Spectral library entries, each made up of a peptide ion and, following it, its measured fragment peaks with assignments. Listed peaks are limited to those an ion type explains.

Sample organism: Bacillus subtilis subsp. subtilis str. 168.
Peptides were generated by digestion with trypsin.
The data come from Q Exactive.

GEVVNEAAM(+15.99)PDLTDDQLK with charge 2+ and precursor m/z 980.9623
147.113; I=0.07 "y1"
159.076; I=0.06 "a2"
187.072; I=0.35 "b2"
214.119; I=0.04 "int(VN)"
244.093; I=0.13 "int(NE)"
258.142; I=0.08 "a3"
260.196; I=0.03 "y2"
286.139; I=0.61 "b3"
297.117; I=0.05 "int(NEA-H2O)"
315.132; I=0.10 "int(NEA)"
343.161; I=0.04 "int(VNE)"
388.256; I=0.04 "y3"
482.226; I=0.04 "b5-NH3"
503.284; I=0.08 "y4"
618.312; I=0.04 "y5"
719.359; I=0.09 "y6"
832.445; I=0.06 "y7"
1044.519; I=1.00 "y9"
1191.546; I=0.08 "y10"
1262.589; I=0.11 "y11"
1269.635; I=0.04 "y12-CH4SO"
1576.702; I=0.05 "y14"
Confidence in the match: 99%

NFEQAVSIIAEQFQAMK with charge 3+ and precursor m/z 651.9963
120.081; I=0.39 "immonium F"
129.102; I=0.14 "y1-H2O"
130.086; I=0.20 "y1-NH3"
147.113; I=0.36 "y1"
157.134; I=0.11 "int(IA-CO)"
173.092; I=0.13 "int(AE-CO)"
185.129; I=0.13 "int(IA)"
201.087; I=0.18 "int(AE)"
234.124; I=0.47 "a2"
240.098; I=0.21 "int(EQ-H2O)"
258.108; I=0.22 "int(EQ)"
262.119; I=0.31 "b2"
276.135; I=0.17 "int(QF)"
278.154; I=0.22 "y2"
311.134; I=0.14 "int(EQA-H2O)"
329.145; I=0.30 "int(EQA)"
347.172; I=0.12 "int(FQA)"
349.191; I=0.42 "y3"
391.161; I=0.17 "b3"
460.227; I=0.14 "y4-NH3"
477.252; I=0.19 "y4"
519.220; I=0.14 "b4"
590.258; I=0.35 "b5"
624.319; I=0.42 "y5"
689.327; I=0.16 "b6"
735.352; I=0.15 "y6-NH3"
752.378; I=0.27 "y6"
758.346; I=0.41 "b7-H2O"
776.360; I=0.14 "b7"
863.405; I=0.12 "y7-H2O"
871.432; I=0.21 "b8-H2O"
881.421; I=0.48 "y7"
952.457; I=1.00 "y8"
1065.541; I=0.34 "y9"
Confidence in the match: 99%

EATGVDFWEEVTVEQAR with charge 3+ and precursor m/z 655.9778
101.071; I=0.88 "immonium Q"
102.055; I=0.36 "a1"
120.081; I=0.65 "immonium F"
159.092; I=0.74 "immonium W"
173.092; I=0.20 "a2"
175.119; I=0.37 "y1"
341.146; I=0.24 "b4-H2O"
374.214; I=0.32 "y3"
503.258; I=1.00 "y4"
602.321; I=0.46 "y5"
703.376; I=0.98 "y6"
802.437; I=0.31 "y7"
931.477; I=0.29 "y8"
1060.541; I=0.13 "y9"
Confidence in the match: 99%